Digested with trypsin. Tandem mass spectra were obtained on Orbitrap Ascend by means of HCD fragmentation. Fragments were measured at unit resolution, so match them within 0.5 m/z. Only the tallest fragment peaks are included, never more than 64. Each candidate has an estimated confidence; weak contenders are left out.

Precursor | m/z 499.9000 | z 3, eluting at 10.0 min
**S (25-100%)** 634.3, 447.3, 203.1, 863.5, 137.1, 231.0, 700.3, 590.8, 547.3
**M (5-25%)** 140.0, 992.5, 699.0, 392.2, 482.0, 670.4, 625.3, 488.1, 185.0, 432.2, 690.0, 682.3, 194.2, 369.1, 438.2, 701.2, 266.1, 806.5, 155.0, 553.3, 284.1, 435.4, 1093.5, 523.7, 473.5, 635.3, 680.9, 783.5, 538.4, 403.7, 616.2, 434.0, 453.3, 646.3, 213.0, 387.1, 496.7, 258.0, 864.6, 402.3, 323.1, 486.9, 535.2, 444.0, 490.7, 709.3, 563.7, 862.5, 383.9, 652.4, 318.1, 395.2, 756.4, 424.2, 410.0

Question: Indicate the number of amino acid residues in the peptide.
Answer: The peptide has 13 residues.

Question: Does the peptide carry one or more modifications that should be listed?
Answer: Yes, the peptide carries a heavy SILAC label on K8 and a heavy SILAC label on K13.

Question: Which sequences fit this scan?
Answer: TESSTEGK(+8.01)EQEEK(+8.01) 0.99

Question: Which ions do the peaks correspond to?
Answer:
155.0	y1
284.1	y2
670.4	y5
806.5	y6
403.7	y6(2+)
863.5	y7
432.2	y7(2+)
992.5	y8
496.7	y8(2+)
1093.5	y9
547.3	y9(2+)
590.8	y10(2+)
634.3	y11(2+)
699.0	y12(2+)
231.0	b2
137.1	y1-H2O
652.4	y5-H2O
538.4	y9-H2O(2+)
625.3	y11-H2O(2+)
690.0	y12-H2O(2+)
213.0	b2-H2O
387.1	b4-H2O
203.1	a2
864.6	y7 isotope

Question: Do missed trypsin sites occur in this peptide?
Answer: No missed cleavages.